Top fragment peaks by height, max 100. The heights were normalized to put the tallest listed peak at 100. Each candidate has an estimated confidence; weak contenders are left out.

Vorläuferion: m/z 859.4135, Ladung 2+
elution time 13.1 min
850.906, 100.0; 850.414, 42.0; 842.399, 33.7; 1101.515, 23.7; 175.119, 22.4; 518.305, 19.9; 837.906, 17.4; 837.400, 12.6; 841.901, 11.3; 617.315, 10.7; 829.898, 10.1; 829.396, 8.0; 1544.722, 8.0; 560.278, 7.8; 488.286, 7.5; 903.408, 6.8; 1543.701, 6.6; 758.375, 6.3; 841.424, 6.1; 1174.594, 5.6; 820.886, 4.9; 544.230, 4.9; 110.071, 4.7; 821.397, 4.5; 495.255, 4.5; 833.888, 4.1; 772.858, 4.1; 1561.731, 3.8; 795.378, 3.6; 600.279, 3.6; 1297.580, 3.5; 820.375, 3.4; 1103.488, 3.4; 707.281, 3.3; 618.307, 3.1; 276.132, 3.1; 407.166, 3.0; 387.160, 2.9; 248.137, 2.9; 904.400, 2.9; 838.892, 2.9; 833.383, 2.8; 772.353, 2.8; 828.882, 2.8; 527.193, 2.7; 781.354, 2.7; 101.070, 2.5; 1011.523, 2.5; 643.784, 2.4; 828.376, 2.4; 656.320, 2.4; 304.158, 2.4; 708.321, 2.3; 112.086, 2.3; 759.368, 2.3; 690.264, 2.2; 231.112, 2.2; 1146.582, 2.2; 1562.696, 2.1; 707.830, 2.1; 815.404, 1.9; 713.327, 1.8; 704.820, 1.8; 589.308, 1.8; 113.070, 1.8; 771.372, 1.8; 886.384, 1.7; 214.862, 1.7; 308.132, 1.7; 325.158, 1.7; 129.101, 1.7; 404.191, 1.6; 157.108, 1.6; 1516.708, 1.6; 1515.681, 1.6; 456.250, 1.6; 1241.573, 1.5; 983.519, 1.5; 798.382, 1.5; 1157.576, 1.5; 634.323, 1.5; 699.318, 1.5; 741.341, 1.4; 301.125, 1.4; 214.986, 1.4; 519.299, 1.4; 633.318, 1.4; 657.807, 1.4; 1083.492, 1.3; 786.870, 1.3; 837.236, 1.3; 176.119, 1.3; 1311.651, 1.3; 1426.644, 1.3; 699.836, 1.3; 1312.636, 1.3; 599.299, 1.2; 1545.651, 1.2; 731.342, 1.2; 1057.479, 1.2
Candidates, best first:
1. QFQGRPTPVYHCER | secure
Modified residues: none
Elemental formula: C75H112N24O21S
Calculated mass: 1716.8155 Da
Explained intensity: 55%
Bond coverage: 10 of 13
From protein: Tryptophan synthase beta chain (trpB, B2UM74)
Position in protein: 59-72
Species: Akkermansia muciniphila
Matched peaks: 850.906: p-NH3++, 850.414: p-H2O++, 1101.515: y9, 175.119: y1, 617.315: b5, 903.408: y7, 1543.701: b13, 1174.594: b10, 544.230: y4, 110.071: Imm-H, 772.858: b13++ isotope, 795.378: y13++, 600.279: b5-NH3, 1297.580: y11-NH3, 707.281: y5, 276.132: b2, 407.166: y3, 387.160: b3-NH3, 248.137: a2, 772.353: b13++, 527.193: y4-NH3, 101.070: a1, 1011.523: b9, 656.320: b11++, 304.158: y2, 112.086: Imm-R-NH3, 690.264: y5-NH3, 707.830: b12++, 815.404: b7, 713.327: y12-NH3++, 886.384: y7-NH3, 404.191: b3, 157.108: y1-H2O, 798.382: b7-NH3, 1157.576: b10-NH3, 699.318: b12-NH3++, 301.125: internal-YH, 657.807: y11++, 1083.492: y9-H2O, 786.870: y13-NH3++, 1311.651: b11, 599.299: b5-H2O

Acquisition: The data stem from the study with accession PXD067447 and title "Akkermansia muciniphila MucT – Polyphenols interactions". organism=Akkermansia muciniphila ATCC BAA-835. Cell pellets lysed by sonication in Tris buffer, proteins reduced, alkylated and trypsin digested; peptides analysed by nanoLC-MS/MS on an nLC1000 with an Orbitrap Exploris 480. Sample conditions: strain: MucT (ATCC BAA-835); material: cells; medium: basal medium; treatment: vehicle control; time: 21 h. Cleaved with trypsin. Spectra were recorded on Orbitrap Exploris 480 using HCD fragmentation.